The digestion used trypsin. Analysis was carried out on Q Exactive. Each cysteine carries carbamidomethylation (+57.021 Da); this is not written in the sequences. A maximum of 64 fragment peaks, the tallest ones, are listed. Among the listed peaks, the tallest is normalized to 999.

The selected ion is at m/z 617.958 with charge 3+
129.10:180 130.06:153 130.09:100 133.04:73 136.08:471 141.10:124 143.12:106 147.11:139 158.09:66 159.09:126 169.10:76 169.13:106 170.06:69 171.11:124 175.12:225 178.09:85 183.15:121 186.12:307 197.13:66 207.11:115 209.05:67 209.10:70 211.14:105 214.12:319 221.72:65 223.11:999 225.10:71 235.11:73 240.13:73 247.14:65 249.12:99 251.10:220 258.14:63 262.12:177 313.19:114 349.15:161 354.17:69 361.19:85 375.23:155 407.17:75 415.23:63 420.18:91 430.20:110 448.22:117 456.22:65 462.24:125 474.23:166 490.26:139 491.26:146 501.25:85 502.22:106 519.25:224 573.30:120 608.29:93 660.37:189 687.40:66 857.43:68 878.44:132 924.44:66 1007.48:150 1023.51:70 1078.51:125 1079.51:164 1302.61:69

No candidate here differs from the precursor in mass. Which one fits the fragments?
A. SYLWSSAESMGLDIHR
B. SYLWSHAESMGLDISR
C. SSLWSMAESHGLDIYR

B, namely SYLWSHAESMGLDISR.

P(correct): 0.99
Fragment ions: 136.08 [imm. Y] | 158.09 [y1-NH3] | 159.09 [imm. W] | 175.12 [y1] | 223.11 [a2] | 251.10 [b2] | 375.23 [y3] | 490.26 [y4] | 608.29 [y11++] | 660.37 [y6] | 878.44 [y8] | 1007.48 [y9] | 1078.51 [y10] | 1079.51 [y10 13C] | 1302.61 [y12]